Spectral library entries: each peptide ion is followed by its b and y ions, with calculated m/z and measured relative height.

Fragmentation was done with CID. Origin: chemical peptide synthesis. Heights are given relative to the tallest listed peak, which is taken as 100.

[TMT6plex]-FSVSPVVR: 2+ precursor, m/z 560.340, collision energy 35
175.119 -- 33 y1;
274.187 -- 4 y2;
373.256 -- 1 y3;
377.239 -- 45 b1;
464.271 -- 41 b2;
470.309 -- 21 y4;
557.341 -- 1 y5;
563.339 -- 9 b3;
650.371 -- 67 b4;
656.409 -- 24 y6;
743.441 -- 93 y7;
747.424 -- 2 b5;
846.492 -- 100 b6;
945.561 -- 82 b7

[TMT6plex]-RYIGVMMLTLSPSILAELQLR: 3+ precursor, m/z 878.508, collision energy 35
288.203 -- 3 y2;
331.713 -- 3 b3++;
360.224 -- 1 b4++;
386.271 -- 1 b1;
409.758 -- 1 b5++;
416.262 -- 4 y3;
475.278 -- 8 b6++;
478.300 -- 1 y8++;
521.816 -- 3 y9++;
529.346 -- 11 y4;
540.798 -- 14 b7++;
549.335 -- 3 b2;
570.343 -- 19 y10++;
597.340 -- 15 b8++;
613.859 -- 5 y11++;
647.864 -- 55 b9++;
658.388 -- 14 y5;
662.419 -- 7 b3;
670.401 -- 4 y12++;
704.406 -- 37 b10++;
719.440 -- 7 b4;
720.925 -- 5 y13++;
729.425 -- 26 y6;
747.922 -- 100 b11++;
777.467 -- 12 y14++;
818.509 -- 10 b5;
839.965 -- 14 b13++;
842.509 -- 30 y7;
896.507 -- 11 b14++;
908.507 -- 3 y16++;
949.549 -- 10 b6;
953.049 -- 27 b15++;
955.594 -- 5 y8;
958.041 -- 4 y17++;
986.552 -- 7 y18++;
988.567 -- 14 b16++;
1042.625 -- 10 y9;
1053.089 -- 15 b17++;
1080.590 -- 12 b7;
1109.631 -- 11 b18++;
1124.626 -- 3 y20++;
1139.678 -- 84 y10;
1173.660 -- 8 b19++;
1193.674 -- 8 b8;
1226.710 -- 37 y11;
1230.202 -- 19 b20++;
1294.721 -- 5 b9;
1339.794 -- 8 y12;
1407.805 -- 7 b10;
1440.842 -- 5 y13;
1494.837 -- 8 b11

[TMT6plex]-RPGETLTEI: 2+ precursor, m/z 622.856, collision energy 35
335.198 -- 6 b4++;
362.192 -- 2 y3;
386.271 -- 14 b1;
442.264 -- 7 b6++;
475.276 -- 4 y4;
492.787 -- 20 b7++;
540.346 -- 2 b3;
557.309 -- 100 b8++;
576.324 -- 2 y5;
669.388 -- 4 b4;
770.436 -- 1 b5;
859.441 -- 8 y8;
883.520 -- 7 b6;
984.568 -- 5 b7;
1113.610 -- 3 b8

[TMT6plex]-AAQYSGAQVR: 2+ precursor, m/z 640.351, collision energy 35
274.187 -- 17 y2;
301.207 -- 64 b1;
309.172 -- 1 y6++;
372.244 -- 53 b2;
390.704 -- 6 y7++;
402.246 -- 5 y3;
454.733 -- 2 y8++;
473.283 -- 19 y4;
490.251 -- 2 y9++;
500.303 -- 100 b3;
530.305 -- 22 y5;
617.337 -- 46 y6;
663.366 -- 35 b4;
750.398 -- 31 b5;
780.400 -- 49 y7;
807.420 -- 34 b6;
878.457 -- 34 b7;
908.458 -- 22 y8;
979.496 -- 43 y9;
1006.516 -- 35 b8;
1105.584 -- 17 b9

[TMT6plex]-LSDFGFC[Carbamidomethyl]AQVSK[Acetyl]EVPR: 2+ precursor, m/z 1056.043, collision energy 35
343.254 -- 12 b1;
371.240 -- 11 y3;
430.286 -- 9 b2;
500.283 -- 7 y4;
545.313 -- 95 b3;
670.388 -- 11 y5;
692.382 -- 17 b4;
710.356 -- 2 y12++;
749.403 -- 24 b5;
757.420 -- 31 y6;
783.890 -- 5 y13++;
806.406 -- 20 b12++;
841.404 -- 5 y14++;
856.489 -- 27 y7;
870.927 -- 10 b13++;
884.920 -- 8 y15++;
896.472 -- 28 b6;
920.461 -- 13 b14++;
968.987 -- 9 b15++;
984.547 -- 26 y8;
1056.502 -- 4 b7;
1127.539 -- 14 b8;
1215.615 -- 32 y10;
1255.598 -- 29 b9;
1354.666 -- 27 b10;
1362.683 -- 13 y11;
1419.705 -- 38 y12;
1441.698 -- 8 b11;
1566.773 -- 100 y13;
1611.804 -- 11 b12;
1681.800 -- 10 y14;
1740.846 -- 15 b13;
1768.832 -- 30 y15;
1839.915 -- 13 b14;
1936.968 -- 8 b15

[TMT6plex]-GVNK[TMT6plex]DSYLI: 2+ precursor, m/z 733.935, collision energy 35
245.186 -- 1 y2;
287.192 -- 2 b1;
386.260 -- 3 b2;
429.284 -- 4 b4++;
486.798 -- 100 b5++;
500.303 -- 3 b3;
530.314 -- 18 b6++;
541.308 -- 1 y7++;
611.845 -- 73 b7++;
668.387 -- 90 b8++;
967.566 -- 2 y6;
972.588 -- 2 b5;
1059.620 -- 2 b6;
1081.609 -- 5 y7;
1180.677 -- 3 y8;
1222.683 -- 1 b7

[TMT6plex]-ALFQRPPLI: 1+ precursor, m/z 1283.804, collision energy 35
414.291 -- 17 b2;
439.292 -- 9 y4;
561.360 -- 31 b3;
595.393 -- 5 y5;
689.418 -- 41 b4;
723.451 -- 3 y6;
845.519 -- 100 b5;
870.520 -- 4 y7;
942.572 -- 2 b6;
983.604 -- 3 y8;
1152.709 -- 40 b8

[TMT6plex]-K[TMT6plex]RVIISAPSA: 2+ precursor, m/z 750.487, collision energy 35
274.140 -- 35 y3;
345.177 -- 14 y4;
457.277 -- 5 y9++;
534.887 -- 84 b5++;
545.293 -- 2 y6;
578.403 -- 86 b6++;
587.428 -- 16 b1;
613.921 -- 100 b7++;
658.377 -- 2 y7;
662.447 -- 100 b8++;
705.964 -- 100 b9++;
743.529 -- 7 b2;
842.598 -- 7 b3;
913.547 -- 9 y9;
955.682 -- 16 b4;
1068.766 -- 16 b5;
1155.798 -- 14 b6;
1226.835 -- 74 b7;
1323.888 -- 5 b8

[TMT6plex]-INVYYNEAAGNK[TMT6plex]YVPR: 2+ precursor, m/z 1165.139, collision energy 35
343.254 -- 12 b1;
371.240 -- 3 y3;
457.297 -- 48 b2;
534.303 -- 10 y4;
556.366 -- 56 b3;
602.854 -- 2 y9++;
719.429 -- 71 b4;
724.396 -- 2 y11++;
805.928 -- 8 y12++;
882.492 -- 40 b5;
887.460 -- 16 y13++;
891.561 -- 17 y5;
898.491 -- 27 b12++;
936.994 -- 12 y14++;
980.022 -- 71 b13++;
994.015 -- 37 y15++;
996.535 -- 42 b6;
1005.604 -- 18 y6;
1029.557 -- 50 b14++;
1062.626 -- 73 y7;
1078.083 -- 27 b15++;
1125.578 -- 86 b7;
1133.663 -- 67 y8;
1196.615 -- 34 b8;
1204.700 -- 100 y9;
1267.652 -- 40 b9;
1324.673 -- 9 b10;
1333.743 -- 35 y10;
1438.716 -- 10 b11;
1447.786 -- 64 y11;
1610.849 -- 68 y12;
1773.912 -- 66 y13;
1795.974 -- 9 b12;
1872.981 -- 20 y14;
1959.038 -- 11 b13;
1987.023 -- 41 y15

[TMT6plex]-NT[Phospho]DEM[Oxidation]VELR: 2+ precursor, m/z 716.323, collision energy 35
288.203 -- 38 y2;
344.213 -- 6 b1;
417.246 -- 7 y3;
516.314 -- 11 y4;
525.227 -- 27 b2;
640.254 -- 50 b3;
663.349 -- 16 y5;
769.297 -- 18 b4;
792.392 -- 51 y6;
907.419 -- 100 y7;
916.332 -- 9 b5;
1015.401 -- 5 b6;
1088.433 -- 1 y8;
1144.443 -- 27 b7;
1257.527 -- 8 b8

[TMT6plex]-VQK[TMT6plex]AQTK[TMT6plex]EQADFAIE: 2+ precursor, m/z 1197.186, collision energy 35
736.482 -- 2 b7++;
793.373 -- 1 y7;
801.003 -- 9 b8++;
814.555 -- 3 b3;
865.032 -- 10 b9++;
885.592 -- 3 b4;
900.551 -- 8 b10++;
922.415 -- 2 y8;
958.064 -- 100 b11++;
1013.651 -- 4 b5;
1031.599 -- 28 b12++;
1033.070 -- 4 y14++;
1067.117 -- 61 b13++;
1114.698 -- 5 b6;
1123.659 -- 46 b14++;
1279.673 -- 2 y9;
1380.721 -- 2 y10;
1471.956 -- 1 b7;
1579.817 -- 2 y12;
1600.999 -- 2 b8